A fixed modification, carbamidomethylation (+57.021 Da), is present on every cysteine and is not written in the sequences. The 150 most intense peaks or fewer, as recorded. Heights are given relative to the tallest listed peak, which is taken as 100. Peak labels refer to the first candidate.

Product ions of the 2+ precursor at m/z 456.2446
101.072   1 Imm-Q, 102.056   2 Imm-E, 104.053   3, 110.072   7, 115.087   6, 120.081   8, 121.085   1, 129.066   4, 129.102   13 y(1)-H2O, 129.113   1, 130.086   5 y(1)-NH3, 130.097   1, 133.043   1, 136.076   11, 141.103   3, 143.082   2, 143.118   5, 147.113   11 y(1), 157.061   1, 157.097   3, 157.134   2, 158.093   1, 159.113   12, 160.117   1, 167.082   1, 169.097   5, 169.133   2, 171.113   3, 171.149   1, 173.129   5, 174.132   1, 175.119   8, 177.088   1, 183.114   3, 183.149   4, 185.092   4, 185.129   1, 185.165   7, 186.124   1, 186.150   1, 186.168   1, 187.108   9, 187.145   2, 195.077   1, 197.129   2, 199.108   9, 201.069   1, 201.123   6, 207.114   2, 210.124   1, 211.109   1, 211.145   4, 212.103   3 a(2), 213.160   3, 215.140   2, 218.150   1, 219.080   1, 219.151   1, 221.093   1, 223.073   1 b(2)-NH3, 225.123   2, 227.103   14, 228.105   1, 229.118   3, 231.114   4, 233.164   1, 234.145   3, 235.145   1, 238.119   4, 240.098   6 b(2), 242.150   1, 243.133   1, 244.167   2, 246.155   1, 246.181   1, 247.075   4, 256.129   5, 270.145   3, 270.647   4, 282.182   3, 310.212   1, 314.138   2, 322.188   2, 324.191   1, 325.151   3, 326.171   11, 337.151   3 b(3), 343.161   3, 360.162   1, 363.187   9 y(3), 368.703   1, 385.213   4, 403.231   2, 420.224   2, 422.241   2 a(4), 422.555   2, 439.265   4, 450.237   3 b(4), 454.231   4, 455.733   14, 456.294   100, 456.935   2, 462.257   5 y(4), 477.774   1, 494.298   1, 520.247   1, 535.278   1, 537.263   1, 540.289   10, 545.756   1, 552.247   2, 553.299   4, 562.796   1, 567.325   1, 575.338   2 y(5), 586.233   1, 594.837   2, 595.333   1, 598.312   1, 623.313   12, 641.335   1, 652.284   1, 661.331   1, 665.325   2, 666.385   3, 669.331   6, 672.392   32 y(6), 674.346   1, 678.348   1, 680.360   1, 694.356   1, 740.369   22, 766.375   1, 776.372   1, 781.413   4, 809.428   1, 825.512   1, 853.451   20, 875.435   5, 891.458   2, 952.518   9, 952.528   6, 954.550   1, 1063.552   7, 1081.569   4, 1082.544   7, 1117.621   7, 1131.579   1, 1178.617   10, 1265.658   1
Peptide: (-17.03)-QQPLVSEK (0.99)
Chemical formula: C40H66N10O14; Calculated mass: 910.4760 Da; Precursor mass error: -1.5 ppm; Bonds covered: 5 of 7; Neutral mass: 910.475 Da

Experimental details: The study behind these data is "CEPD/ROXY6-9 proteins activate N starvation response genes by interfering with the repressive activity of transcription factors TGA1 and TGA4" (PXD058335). This sample is of Arabidopsis thaliana origin. Conditions of this sample: strain: Col-0; material: root; treatment: biotin 150 µM, 1 h; extract: streptavidin pull-down of biotinylated proteins. The peptides result from digestion with trypsin. The experiment used Q Exactive HF as its mass spectrometer. Fragments with a clear isotope pattern were recalculated as singly charged ions.